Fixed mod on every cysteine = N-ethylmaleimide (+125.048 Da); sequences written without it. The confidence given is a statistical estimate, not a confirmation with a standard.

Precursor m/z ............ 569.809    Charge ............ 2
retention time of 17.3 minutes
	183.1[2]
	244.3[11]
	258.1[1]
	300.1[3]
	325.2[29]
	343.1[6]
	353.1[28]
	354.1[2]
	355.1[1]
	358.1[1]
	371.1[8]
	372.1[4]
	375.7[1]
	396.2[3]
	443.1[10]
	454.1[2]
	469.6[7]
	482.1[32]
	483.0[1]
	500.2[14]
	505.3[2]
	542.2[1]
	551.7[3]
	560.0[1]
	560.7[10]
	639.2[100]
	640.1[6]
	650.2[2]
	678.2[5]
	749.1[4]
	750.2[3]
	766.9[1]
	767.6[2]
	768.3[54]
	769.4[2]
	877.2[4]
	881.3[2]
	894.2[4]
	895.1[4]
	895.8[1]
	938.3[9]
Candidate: EAGIEPVAQPK
Chance of being right: 99%
Alternative assignments: none
Intensity explained: 80%
Labelled peaks: y2 at 244.3; y4 at 443.1; y6 at 639.2; y7 at 768.3; y9 at 938.3; y9 2+ at 469.6; b4 at 371.1; b5 at 500.2; b4-H2O at 353.1; b5-H2O at 482.1; b7-H2O at 678.2; b9-H2O at 877.2; a4 at 343.1; parent-H2O 2+ at 560.7; b5-H2O 13C at 483.0; y6 13C at 640.1; y7 13C at 769.4

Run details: The digestion used trypsin. The measurements used Orbitrap Fusion Lumos as the mass spectrometer and CID for fragmentation. The fragment scans are low resolution (about ±0.5 m/z).